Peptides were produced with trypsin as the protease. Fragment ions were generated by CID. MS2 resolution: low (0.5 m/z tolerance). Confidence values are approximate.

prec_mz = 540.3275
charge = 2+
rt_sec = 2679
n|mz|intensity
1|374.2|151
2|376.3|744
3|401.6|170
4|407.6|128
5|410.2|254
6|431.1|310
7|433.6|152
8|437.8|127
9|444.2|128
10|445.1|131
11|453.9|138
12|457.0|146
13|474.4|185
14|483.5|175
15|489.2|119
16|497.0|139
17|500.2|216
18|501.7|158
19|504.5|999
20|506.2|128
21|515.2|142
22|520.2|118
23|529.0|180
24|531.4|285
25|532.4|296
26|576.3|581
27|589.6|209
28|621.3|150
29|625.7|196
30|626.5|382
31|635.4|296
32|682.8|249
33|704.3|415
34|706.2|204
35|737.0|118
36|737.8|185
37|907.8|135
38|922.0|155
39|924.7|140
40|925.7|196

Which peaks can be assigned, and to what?
y1 (376.3), y2 (504.5), y3 (635.4), y5²⁺ (410.2), b3 (374.2), b5 (576.3), b6 (704.3), parent-H2O²⁺ (531.4)

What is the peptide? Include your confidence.
LFLAMQK[TMT6plex]
P(correct): 99%

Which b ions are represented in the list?
b3, b5 and b6.